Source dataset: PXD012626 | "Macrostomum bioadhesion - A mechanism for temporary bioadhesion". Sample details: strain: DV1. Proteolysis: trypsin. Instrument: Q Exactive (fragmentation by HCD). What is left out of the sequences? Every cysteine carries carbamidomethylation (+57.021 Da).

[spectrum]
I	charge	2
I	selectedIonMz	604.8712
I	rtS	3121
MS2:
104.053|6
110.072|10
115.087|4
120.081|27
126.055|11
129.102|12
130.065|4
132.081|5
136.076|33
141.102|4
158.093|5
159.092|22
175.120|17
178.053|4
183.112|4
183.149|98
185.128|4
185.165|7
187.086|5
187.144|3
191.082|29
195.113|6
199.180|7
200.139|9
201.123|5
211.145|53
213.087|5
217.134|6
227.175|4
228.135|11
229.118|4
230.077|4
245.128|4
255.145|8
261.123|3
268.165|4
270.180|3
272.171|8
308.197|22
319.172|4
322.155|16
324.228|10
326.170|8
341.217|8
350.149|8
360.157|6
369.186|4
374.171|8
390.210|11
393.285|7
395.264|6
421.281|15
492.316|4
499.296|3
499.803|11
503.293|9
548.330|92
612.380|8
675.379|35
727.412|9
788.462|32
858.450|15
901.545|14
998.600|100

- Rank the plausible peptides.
  LPPLLATIASGR
ID confidence: 0.99

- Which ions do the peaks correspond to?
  [(175.120, "y1 +R"), (319.172, "y3 +SG"), (390.210, "y4 +A"), (503.293, "y5 +I"), (675.379, "y7 +AT"), (788.462, "y8 +L"), (901.545, "y9 +L"), (998.600, "y10 +P"), (499.803, "y10^2+"), (548.330, "y11^2+ +P"), (211.145, "b2 +LP"), (308.197, "b3 +P"), (421.281, "b4 +L"), (158.093, "y1-NH3"), (183.149, "a2"), (393.285, "a4"), (185.128, "internal LA"), (195.113, "internal PP"), (199.180, "internal LL-CO"), (227.175, "internal LL"), (324.228, "internal PLL"), (395.264, "internal PLLA"), (492.316, "internal PPLLA")]